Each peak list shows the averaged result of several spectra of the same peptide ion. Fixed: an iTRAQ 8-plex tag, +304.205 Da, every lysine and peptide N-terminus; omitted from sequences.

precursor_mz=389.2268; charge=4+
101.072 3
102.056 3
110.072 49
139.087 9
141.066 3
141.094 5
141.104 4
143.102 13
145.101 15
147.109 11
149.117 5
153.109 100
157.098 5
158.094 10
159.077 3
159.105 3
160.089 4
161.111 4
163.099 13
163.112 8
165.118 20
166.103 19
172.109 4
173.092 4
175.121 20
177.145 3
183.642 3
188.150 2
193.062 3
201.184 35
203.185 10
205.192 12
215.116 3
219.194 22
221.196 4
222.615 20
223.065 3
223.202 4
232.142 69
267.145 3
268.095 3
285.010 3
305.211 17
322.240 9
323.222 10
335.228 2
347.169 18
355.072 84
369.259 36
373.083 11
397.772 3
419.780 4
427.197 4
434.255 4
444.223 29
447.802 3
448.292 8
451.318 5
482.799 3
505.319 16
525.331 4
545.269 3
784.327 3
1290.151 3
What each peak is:
y1-NH3: 158.094
y1: 175.121
y2-NH3: 215.116
y4++: 222.615
y2: 232.142
tag ion: 305.211
y3: 347.169
b1++: 369.259
b2++: 419.780
y4-NH3: 427.197
y4: 444.223
b3++: 448.292
b4++: 505.319
y5: 545.269
Peptide call: KTGNTPDGR, confident
PTMs: only the fixed ones
Calculated mass: 1552.8783 Da
Matched intensity: 31%

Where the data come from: The sample is from Escherichia coli. The spectra were recorded with HCD fragmentation.